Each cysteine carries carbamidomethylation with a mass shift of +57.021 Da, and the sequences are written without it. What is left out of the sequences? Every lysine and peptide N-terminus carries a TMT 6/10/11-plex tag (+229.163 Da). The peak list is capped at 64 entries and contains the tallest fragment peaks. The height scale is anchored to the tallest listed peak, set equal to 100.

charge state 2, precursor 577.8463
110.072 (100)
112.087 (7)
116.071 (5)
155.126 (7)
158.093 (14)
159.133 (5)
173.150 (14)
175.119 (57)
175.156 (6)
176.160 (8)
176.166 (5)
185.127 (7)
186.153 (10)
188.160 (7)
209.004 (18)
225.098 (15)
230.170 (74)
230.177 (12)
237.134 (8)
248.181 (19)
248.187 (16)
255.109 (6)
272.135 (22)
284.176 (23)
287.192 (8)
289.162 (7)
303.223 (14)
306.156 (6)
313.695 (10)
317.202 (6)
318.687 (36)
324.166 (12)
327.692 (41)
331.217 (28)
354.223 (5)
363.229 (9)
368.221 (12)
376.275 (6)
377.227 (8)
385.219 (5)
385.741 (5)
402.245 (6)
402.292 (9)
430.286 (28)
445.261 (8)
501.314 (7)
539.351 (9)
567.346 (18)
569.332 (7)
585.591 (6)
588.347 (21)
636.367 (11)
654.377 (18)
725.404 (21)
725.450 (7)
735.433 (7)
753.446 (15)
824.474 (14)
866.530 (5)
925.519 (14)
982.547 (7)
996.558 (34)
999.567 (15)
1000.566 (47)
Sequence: TVHSVINR, probability 80%; else TVHSVLNR, probability 20%
I/L variants: identical fragment masses.
Fragment ions (best match):
y1: 175.119
y2: 289.162
y3: 402.245
y4: 501.314
y5: 588.347
y6: 725.404
y7: 824.474
b1: 331.217
b2: 430.286
b3: 567.346
b4: 654.377
b4^2: 327.692
b5: 753.446
b5^2: 377.227
b6: 866.530
y1-NH3: 158.093
y2-NH3: 272.135
y3-NH3: 385.219
b4-H2O: 636.367
b4-H2O^2: 318.687
b5-H2O: 735.433
b5-H2O^2: 368.221
a1: 303.223
a2: 402.292
a3: 539.351
a5: 725.450
precursor-NH3^2: 569.332
internal HS: 225.098
internal VH: 237.134
internal VHS-H2O: 306.156
internal VHS: 324.166
immonium H: 110.072
immonium R-NH3: 112.087
whole tag: 230.170

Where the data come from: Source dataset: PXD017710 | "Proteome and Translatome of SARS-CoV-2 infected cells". Species of origin: Homo sapiens. Sample details: run type: fraction series; material: cells; fraction: 8. Protease used: trypsin. The mass spectrometer used was Q Exactive HF, with HCD as the fragmentation method.